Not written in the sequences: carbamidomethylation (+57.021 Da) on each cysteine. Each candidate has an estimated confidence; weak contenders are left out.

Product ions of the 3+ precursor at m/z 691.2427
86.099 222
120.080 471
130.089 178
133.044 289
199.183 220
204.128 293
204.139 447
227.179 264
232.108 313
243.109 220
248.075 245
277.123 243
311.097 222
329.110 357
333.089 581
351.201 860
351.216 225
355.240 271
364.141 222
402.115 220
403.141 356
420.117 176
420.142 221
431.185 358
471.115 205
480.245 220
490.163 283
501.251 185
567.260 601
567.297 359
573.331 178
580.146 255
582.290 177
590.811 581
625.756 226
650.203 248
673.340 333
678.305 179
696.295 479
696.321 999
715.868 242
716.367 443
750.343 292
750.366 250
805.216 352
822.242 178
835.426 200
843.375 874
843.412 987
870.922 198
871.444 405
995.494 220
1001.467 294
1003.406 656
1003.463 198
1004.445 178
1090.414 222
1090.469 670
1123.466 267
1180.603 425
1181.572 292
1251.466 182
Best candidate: GDCSCNQCSCFESEFGK
How sure: 99%
Precursor error: -5.5 ppm
Share of listed intensity explained: 36%
Cleavages seen: 10 of 16
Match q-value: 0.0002
Protein: Integrin beta-5 (ITGB5, P18084)
Residues: 526-542
Annotation: y3 at 351.20, y4 at 480.25, y6 at 696.32, y7 at 843.38, y8 at 1003.41, y9 at 1090.47, y10^2 at 625.76, b3 at 333.09, b4 at 420.12, b5 at 580.15, b7 at 822.24, y6-H2O at 678.31, b4-H2O at 402.12, b7-NH3 at 805.22, CNQ internal at 403.14, imm(F) at 120.08, imm(C(cam)) at 133.04

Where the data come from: Organism(s): Homo sapiens. Digested with trypsin. Data acquired on TripleTOF 5600.